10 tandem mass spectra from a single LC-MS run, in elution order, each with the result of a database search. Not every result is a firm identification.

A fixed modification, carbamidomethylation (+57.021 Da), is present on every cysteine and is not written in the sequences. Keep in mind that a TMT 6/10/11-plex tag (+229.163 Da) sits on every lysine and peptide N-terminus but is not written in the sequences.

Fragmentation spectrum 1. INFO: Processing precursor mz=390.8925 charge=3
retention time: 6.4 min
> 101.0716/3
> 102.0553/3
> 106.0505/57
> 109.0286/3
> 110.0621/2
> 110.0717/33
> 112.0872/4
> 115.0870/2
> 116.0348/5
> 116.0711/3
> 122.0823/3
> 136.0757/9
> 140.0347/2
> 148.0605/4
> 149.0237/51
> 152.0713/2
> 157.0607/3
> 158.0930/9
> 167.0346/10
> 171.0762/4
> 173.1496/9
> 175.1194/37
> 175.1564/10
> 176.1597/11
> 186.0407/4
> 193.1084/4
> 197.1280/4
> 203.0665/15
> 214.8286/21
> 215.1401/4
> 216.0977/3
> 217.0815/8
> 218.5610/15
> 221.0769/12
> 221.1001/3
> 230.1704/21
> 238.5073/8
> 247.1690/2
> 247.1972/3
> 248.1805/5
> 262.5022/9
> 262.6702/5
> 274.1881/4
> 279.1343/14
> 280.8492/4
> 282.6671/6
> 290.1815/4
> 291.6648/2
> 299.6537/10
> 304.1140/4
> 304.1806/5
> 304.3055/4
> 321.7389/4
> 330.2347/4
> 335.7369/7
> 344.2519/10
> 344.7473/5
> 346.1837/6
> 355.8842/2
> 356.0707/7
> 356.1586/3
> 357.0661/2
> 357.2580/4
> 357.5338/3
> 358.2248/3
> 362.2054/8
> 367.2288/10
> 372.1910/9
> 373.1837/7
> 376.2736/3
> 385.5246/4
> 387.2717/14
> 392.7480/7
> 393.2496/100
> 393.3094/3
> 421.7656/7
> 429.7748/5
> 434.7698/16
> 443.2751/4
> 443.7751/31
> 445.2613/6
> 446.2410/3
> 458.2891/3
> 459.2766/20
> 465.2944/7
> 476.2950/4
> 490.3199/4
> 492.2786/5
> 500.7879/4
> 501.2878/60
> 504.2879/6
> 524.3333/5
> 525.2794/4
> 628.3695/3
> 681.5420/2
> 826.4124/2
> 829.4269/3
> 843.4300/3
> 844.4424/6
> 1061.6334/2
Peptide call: no reliable match

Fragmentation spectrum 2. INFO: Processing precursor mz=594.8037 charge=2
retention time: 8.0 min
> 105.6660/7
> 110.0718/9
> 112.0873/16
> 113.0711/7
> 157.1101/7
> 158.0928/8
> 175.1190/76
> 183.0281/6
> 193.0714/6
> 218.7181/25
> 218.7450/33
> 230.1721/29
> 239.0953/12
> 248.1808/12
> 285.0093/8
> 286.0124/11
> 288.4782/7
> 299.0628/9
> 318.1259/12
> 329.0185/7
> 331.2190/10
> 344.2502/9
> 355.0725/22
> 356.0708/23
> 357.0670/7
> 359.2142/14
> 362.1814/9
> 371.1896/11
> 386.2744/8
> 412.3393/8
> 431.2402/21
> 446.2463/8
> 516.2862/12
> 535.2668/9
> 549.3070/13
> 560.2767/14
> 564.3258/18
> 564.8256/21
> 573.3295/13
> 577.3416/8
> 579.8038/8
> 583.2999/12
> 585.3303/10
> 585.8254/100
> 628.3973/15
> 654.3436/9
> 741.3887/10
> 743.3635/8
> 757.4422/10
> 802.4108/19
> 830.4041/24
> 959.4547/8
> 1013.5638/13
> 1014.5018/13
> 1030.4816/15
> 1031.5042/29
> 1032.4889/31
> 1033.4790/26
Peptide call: ESHASICR
Match confidence: 0.80
Fragment annotation: 175.1190 [y1], 230.1721 [intact tag], 830.4041 [y7], 112.0873 [immonium R-NH3], 359.2142 [b1], 1014.5018 [b7], 318.1259 [y2-NH3], 583.2999 [b3], 371.1896 [b5 2+], 331.2190 [a1], 362.1814 [b5-H2O 2+], 110.0718 [immonium H], 654.3436 [b4], 535.2668 [y4], 446.2463 [b2], 158.0928 [y1-NH3], 743.3635 [y6], 157.1101 [y1-H2O]

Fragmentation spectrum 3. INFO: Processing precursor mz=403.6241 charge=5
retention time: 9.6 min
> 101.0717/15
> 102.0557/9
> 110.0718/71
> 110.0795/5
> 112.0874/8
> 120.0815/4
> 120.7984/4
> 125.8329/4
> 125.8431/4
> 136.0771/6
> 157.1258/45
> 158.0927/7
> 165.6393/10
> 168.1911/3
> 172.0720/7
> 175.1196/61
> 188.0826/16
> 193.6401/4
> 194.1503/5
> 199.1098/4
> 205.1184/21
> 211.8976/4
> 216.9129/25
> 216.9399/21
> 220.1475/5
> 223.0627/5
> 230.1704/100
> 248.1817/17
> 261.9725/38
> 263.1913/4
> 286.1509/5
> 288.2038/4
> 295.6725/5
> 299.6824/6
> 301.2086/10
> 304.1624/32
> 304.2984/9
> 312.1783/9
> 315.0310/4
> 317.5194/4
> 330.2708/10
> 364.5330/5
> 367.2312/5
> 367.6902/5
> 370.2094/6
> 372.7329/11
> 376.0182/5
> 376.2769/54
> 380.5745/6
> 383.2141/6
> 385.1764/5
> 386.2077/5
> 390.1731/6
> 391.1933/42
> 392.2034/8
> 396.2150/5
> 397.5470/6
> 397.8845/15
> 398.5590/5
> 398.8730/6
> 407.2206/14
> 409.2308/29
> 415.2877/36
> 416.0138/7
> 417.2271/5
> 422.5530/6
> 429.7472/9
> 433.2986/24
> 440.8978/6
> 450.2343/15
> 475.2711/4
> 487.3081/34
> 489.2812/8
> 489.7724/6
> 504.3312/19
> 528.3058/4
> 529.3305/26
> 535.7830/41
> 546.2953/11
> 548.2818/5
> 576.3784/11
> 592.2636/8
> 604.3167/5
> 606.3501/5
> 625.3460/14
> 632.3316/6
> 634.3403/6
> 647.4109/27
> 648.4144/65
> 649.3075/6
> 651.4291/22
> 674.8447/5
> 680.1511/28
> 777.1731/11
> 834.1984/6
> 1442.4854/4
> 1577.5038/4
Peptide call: none found

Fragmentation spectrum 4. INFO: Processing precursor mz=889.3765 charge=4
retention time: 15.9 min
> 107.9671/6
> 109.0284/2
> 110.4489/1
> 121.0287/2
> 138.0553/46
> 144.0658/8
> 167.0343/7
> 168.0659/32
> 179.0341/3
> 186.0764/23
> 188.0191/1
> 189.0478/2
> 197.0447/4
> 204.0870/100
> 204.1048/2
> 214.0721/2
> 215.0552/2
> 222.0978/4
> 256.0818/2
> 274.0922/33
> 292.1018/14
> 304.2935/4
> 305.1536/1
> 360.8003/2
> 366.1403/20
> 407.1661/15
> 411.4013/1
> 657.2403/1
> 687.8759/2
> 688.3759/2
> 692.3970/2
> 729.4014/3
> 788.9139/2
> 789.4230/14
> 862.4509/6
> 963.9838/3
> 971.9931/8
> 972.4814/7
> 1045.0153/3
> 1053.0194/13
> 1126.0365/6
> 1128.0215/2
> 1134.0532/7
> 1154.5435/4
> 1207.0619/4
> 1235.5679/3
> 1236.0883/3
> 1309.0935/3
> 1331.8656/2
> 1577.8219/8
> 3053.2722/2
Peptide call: no reliable match

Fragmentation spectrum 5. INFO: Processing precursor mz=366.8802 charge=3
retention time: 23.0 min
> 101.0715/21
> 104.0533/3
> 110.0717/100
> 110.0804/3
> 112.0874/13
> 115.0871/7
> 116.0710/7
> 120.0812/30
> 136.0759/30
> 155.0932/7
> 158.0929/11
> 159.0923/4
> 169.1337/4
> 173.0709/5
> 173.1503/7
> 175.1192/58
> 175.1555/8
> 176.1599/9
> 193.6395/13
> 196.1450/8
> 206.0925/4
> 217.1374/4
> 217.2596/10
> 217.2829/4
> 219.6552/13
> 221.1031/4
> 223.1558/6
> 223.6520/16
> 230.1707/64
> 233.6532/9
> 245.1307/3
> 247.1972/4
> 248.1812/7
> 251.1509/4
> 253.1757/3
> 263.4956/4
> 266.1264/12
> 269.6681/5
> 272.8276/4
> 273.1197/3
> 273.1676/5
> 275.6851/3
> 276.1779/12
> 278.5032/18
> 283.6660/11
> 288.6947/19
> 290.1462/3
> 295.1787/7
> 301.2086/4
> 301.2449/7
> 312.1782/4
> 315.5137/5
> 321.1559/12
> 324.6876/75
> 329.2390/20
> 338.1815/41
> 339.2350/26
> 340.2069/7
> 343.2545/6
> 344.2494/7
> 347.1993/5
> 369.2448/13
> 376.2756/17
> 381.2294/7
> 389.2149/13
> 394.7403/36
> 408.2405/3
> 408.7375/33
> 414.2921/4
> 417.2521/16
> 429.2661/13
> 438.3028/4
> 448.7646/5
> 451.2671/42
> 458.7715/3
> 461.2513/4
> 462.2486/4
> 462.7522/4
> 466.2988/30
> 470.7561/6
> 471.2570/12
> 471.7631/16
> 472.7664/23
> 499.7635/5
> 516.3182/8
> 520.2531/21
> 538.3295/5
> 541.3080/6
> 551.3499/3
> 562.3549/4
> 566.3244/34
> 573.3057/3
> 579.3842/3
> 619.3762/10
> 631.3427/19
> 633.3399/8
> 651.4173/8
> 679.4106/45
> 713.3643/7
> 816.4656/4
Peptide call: VHLMVDR
Match confidence: 0.65
Fragment annotation: 110.0717 [immonium H], 230.1707 [intact tag], 175.1192 [y1], 466.2988 [b2], 520.2531 [y4], 329.2390 [b1], 389.2149 [y3], 112.0874 [immonium R-NH3], 158.0929 [y1-NH3], 233.6532 [b2 2+], 633.3399 [y5], 301.2449 [a1], 438.3028 [a2], 104.0533 [immonium M], 273.1197 [y2-NH3], 290.1462 [y2], 579.3842 [b3]

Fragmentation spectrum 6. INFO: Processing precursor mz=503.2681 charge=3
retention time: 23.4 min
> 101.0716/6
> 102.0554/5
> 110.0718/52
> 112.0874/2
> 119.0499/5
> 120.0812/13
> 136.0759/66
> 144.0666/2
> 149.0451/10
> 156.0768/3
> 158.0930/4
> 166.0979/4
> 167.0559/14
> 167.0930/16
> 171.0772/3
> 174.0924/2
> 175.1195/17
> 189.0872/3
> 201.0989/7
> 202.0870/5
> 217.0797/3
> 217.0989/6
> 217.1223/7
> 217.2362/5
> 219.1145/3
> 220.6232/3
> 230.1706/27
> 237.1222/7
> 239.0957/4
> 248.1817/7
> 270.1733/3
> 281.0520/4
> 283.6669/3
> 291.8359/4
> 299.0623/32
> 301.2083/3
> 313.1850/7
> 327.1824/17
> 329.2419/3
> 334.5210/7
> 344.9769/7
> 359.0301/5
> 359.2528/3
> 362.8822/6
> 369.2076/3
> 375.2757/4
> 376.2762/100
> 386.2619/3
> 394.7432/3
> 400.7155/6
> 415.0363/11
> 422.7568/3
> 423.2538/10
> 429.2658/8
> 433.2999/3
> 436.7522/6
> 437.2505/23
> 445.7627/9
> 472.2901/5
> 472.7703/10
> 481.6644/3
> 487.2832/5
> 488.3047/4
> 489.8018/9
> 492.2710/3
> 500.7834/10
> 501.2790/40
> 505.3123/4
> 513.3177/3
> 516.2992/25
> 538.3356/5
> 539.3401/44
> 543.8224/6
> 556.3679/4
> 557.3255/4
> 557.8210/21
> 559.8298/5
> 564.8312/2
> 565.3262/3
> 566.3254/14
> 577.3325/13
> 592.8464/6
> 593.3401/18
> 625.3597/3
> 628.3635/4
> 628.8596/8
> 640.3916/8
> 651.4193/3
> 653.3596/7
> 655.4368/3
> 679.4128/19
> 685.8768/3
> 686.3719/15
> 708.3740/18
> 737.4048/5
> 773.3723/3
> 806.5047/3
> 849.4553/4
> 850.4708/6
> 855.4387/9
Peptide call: no reliable match

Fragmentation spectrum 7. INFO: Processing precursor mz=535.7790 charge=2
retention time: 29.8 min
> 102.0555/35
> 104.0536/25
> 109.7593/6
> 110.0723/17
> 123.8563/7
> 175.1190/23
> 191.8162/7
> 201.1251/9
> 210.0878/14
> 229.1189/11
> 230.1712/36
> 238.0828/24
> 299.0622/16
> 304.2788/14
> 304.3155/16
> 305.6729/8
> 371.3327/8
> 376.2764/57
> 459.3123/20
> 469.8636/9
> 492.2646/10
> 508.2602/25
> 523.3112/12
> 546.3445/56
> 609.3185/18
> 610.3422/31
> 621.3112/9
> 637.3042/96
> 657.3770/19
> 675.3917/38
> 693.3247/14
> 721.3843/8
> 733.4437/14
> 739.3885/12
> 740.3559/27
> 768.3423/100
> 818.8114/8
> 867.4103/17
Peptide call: unassigned

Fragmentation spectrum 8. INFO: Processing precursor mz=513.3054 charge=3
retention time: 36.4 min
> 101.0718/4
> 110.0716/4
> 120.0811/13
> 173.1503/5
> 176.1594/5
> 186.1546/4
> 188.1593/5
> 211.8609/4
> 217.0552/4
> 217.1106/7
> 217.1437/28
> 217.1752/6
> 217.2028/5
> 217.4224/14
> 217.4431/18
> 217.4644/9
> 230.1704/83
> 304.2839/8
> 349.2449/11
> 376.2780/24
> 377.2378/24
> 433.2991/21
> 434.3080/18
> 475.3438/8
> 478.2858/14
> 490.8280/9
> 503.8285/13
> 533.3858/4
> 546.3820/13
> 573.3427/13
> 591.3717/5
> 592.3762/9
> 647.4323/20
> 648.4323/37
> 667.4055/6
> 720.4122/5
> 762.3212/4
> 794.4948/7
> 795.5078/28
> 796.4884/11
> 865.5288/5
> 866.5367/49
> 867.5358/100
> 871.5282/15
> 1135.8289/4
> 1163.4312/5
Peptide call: no confident match

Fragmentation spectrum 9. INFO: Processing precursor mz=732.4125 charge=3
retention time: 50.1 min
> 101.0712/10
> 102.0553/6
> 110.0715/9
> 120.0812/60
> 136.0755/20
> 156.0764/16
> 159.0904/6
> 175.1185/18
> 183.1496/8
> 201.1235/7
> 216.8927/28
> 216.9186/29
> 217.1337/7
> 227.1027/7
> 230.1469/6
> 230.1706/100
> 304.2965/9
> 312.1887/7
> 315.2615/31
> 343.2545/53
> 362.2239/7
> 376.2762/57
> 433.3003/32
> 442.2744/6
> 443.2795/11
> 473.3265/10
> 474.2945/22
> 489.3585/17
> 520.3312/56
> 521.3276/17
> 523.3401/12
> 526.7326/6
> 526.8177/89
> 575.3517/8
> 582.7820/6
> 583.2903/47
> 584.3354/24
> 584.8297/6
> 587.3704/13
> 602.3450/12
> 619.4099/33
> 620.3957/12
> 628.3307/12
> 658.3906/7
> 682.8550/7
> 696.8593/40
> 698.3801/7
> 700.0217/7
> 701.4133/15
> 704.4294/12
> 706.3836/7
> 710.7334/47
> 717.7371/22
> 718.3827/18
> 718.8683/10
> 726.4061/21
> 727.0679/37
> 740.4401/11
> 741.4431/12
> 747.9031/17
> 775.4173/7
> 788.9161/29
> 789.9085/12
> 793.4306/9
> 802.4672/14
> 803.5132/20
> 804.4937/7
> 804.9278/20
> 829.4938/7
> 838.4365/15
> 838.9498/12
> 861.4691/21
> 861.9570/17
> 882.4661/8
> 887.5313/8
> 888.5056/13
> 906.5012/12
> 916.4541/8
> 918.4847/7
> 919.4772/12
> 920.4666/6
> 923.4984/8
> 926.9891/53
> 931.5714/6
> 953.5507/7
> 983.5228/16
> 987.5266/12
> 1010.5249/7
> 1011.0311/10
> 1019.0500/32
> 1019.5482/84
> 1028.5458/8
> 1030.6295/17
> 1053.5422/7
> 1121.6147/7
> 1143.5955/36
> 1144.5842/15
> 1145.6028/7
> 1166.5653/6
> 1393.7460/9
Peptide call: no reliable match

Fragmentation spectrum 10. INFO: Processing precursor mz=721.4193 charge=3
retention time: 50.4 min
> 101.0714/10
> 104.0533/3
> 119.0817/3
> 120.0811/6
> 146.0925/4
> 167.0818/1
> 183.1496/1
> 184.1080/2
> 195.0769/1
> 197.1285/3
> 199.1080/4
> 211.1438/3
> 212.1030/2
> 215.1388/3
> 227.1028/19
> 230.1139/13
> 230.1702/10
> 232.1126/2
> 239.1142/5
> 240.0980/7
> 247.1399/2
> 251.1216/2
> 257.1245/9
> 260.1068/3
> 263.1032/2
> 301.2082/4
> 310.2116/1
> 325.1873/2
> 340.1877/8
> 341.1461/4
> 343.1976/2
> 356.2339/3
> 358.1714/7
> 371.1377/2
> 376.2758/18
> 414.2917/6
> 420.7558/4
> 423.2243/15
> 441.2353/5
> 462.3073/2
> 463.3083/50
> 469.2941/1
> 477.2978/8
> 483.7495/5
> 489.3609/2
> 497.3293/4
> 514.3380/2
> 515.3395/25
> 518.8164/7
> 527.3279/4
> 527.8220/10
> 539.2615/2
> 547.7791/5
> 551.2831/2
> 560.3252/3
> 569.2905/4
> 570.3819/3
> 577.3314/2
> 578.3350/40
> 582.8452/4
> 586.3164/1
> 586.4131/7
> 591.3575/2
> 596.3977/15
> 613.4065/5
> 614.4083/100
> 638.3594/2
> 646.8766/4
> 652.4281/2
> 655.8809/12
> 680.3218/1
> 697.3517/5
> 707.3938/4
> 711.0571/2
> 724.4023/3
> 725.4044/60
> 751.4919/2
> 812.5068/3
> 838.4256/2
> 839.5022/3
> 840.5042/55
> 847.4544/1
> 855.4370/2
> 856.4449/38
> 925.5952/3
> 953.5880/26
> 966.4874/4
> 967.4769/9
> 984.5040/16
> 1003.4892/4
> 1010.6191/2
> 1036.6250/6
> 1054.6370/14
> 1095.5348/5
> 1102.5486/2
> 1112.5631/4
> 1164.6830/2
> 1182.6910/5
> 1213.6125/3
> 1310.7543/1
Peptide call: VASEEEEVPLVVYLK
Match confidence: 0.30
Fragment annotation: 376.2758 [y1], 230.1702 [intact tag], 1003.4892 [b7], 652.4281 [y3], 1102.5486 [b8], 489.3609 [y2], 751.4919 [y4], 469.2941 [b3-H2O]

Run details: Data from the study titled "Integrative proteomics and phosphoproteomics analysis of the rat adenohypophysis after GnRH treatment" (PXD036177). Organism: Rattus norvegicus. Conditions of this sample: material: adenohypophysis; multiplexed conditions: negative control and GnRH (gonadorelin) treated. Digestion enzyme: trypsin. Mass spectrometer Q Exactive HF, fragmentation HCD.